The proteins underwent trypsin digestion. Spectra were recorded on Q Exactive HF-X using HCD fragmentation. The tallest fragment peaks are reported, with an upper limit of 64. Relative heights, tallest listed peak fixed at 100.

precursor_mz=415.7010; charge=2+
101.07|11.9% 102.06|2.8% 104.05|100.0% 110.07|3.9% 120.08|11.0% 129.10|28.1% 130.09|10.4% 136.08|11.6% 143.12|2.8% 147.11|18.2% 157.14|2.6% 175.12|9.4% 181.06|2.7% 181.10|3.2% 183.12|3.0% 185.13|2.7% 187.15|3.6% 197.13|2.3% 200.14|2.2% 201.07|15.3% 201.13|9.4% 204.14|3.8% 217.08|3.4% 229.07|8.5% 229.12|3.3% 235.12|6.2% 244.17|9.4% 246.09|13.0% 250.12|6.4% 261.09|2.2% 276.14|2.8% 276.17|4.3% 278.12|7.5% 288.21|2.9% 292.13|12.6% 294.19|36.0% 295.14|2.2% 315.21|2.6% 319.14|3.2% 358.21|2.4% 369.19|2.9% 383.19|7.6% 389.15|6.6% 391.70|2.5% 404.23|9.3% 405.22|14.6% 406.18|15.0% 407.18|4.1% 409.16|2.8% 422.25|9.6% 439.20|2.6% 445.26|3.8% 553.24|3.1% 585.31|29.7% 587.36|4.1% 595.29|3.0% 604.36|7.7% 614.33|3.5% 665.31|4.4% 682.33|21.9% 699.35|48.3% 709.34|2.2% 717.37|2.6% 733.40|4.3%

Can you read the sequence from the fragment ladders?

The neutral mass of the precursor (m/z 415.7010, 2+) is 829.387 Da.

Start at 19.018 (water plus a proton) and follow the y series from the C-terminus:
y1 147.11: +128.09 = K
y2 294.19: +147.08 = F
y? 422.25: +128.06 = a gap, perhaps Q, or A + G
y? 585.31: +163.06 = Y
y? 699.35: +114.04 = a mass that would fit N, or G + G
Step from the last y ion to MH+: 131.04 = M

b series, N-terminal residue first, counted from a proton (1.007):
b? 246.09: +245.08 = a gap, perhaps M + N
b? 409.16: +163.07 = Y

Reading, N- to C-terminus: M[gap 114.04]Y[gap 128.06]FK (unresolved stretches are given as masses).

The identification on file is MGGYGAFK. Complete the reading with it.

114.04 Da is GG, whose residues add up to 114.043.
128.06 Da is GA, whose residues add up to 128.059.
The whole peptide comes to 829.379 Da, against 829.387 measured.

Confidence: 0.98
Peak assignments: 147.11 (y1), 294.19 (y2), 422.25 (y4), 585.31 (y5), 699.35 (y7), 246.09 (b3), 409.16 (b4), 129.10 (y1-H2O), 130.09 (y1-NH3), 276.17 (y2-H2O), 404.23 (y4-H2O), 405.22 (y4-NH3), 682.33 (y7-NH3), 276.14 (int(GAF)), 278.12 (int(GGY)), 292.13 (int(YGA)), 439.20 (int(YGAF)), 104.05 (imm(M)), 120.08 (imm(F)), 136.08 (imm(Y))